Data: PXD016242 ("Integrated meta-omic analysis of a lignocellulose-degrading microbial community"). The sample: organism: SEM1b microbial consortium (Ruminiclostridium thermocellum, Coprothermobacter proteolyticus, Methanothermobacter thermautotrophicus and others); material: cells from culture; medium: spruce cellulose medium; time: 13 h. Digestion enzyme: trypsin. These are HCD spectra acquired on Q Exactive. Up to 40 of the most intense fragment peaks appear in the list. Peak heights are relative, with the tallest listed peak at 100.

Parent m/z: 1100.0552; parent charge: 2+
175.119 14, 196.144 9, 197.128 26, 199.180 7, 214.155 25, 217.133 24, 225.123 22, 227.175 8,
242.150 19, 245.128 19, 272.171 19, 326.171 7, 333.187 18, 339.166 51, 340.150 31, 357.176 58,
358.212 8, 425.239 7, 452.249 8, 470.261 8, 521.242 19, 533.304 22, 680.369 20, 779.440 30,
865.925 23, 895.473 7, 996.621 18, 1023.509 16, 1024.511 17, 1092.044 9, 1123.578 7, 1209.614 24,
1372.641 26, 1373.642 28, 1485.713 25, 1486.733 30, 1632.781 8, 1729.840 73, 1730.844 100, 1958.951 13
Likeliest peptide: QIDLPFLM[Dioxidation]SVEDVFSITGR, 90%
Modifications: dioxidation on M8 | Theoretical neutral mass: 2198.0929 Da | Precursor mass error: +1.3 ppm | Share of listed intensity explained: 80% | Backbone bonds with an ion: 13 of 18 | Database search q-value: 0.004 | Source protein: Elongation factor Tu (tuf, L7VVM9) | Order not shown by the fragments: Q1-I2, S9-V10, E11-D12, S15-I16, T17-G18
What each peak is:
y1	175.119
y3	333.187
y5	533.304
y6	680.369
y7	779.440
y9	1023.509
y11	1209.614
y12	1372.641
y13	1485.713
y14	1632.781
y15	1729.840
b2	242.150
b3	357.176
b4	470.261
b2-17	225.123
b3-18	339.166
b3-17	340.150
b4-18	452.249
a2	214.155
int. PF-28	217.133
int. PF	245.128
int. DLP	326.171
int. LPF	358.212
int. PFLM[Dioxidation]	521.242
y9 iso1	1024.511
y12 iso1	1373.642
y15 iso1	1730.844